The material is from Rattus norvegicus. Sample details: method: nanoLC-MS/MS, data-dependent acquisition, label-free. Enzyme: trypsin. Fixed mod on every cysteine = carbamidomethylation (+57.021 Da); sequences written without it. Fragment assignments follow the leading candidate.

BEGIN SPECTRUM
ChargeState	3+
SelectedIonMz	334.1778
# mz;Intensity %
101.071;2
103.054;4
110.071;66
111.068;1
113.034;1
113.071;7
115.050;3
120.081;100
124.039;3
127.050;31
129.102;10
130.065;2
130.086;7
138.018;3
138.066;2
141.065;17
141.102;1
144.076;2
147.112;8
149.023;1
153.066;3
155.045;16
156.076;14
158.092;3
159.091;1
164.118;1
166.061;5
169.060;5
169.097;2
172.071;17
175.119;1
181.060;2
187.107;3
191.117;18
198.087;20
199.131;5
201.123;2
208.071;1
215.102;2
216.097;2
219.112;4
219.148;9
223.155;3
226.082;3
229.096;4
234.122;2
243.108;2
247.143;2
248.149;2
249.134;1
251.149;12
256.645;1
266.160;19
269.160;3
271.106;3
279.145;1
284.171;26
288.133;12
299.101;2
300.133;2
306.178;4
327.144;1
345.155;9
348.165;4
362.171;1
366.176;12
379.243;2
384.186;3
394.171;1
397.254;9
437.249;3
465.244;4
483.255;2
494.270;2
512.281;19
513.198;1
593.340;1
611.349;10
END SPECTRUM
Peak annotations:
110.071	imm(H)
120.081	imm(F)
129.102	y1-H2O
130.086	y1-NH3
144.076	a2
147.112	y1
155.045	b2-NH3
172.071	b2
187.107	internal VD-CO
191.117	internal AF-CO
199.131	y3++
215.102	internal VD
219.112	internal AF
219.148	internal FV-CO
223.155	internal IH-CO
226.082	b3-NH3
243.108	b3
247.143	internal FV
251.149	internal IH
256.645	y4++
266.160	y2-H2O
284.171	y2
306.178	y5++
362.171	internal FVD
366.176	internal DIH
379.243	y3-H2O
397.254	y3
465.244	internal VDIH
494.270	y4-H2O
512.281	y4
593.340	y5-H2O
611.349	y5
Likeliest peptide: GNAFVDIHK (99%)
Modified residues: none
Elemental formula: C45H69N13O13
Calculated mass: 999.5138 Da
Precursor mass error: -2.2 ppm
Share of listed intensity explained: 66%
Bond coverage: 7 of 8
Precursor neutral mass: 999.512 Da
Order taken from the database: G1-N2